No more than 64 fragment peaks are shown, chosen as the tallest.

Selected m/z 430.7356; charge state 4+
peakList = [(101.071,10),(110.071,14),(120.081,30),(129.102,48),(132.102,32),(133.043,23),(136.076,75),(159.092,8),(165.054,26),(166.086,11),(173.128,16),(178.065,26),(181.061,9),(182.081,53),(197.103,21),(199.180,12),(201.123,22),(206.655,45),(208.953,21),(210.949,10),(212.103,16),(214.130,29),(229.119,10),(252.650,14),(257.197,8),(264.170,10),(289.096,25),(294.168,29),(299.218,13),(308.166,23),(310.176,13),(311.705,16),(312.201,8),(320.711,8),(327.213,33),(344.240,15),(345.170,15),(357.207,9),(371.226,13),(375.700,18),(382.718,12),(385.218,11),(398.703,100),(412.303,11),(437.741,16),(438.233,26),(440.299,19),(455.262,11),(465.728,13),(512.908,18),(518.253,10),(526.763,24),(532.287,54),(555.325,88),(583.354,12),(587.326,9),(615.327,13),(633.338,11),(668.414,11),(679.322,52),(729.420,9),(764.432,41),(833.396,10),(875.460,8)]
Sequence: GRLIDLC(cam)QPTQKKY [0.99]
Molecular formula: C75H126N22O22S | Calculated monoisotopic mass: 1718.9138 Da | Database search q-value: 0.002 | Source protein: Structural maintenance of chromosomes protein 1A (SMC1A, Q14683) | Protein positions: 517-530 | Residues whose order the peaks leave open: G1-R2, C7-Q8, P9-K12
Peak labels: 101.071 Q immonium, 133.043 C(cam) immonium, 136.076 Y immonium, 182.081 y(1), 197.103 b(2)-NH3, 214.130 b(2), 299.218 a(3), 310.176 y(2), 327.213 b(3), 382.718 y(6)^2, 412.303 a(4), 437.741 y(7)-H2O^2, 438.233 y(7)-NH3^2, 440.299 b(4), 455.262 int. PTQK, 518.253 y(8)-NH3^2, 526.763 y(8)^2, 555.325 b(5), 583.354 int. PTQKK, 668.414 b(6), 764.432 y(6), 875.460 y(7)-NH3

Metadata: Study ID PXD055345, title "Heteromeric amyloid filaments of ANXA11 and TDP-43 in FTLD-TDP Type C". Source species: Homo sapiens. Sample details: material: prefrontal cortex, sarkosyl-insoluble filament extract; clinical group: FTLD-TDP type C; extract: sarkosyl-insoluble, chymotrypsin digest; fraction: 2. Protein digestion was performed with chymotrypsin. Instrument = Q Exactive Plus; fragmentation = HCD.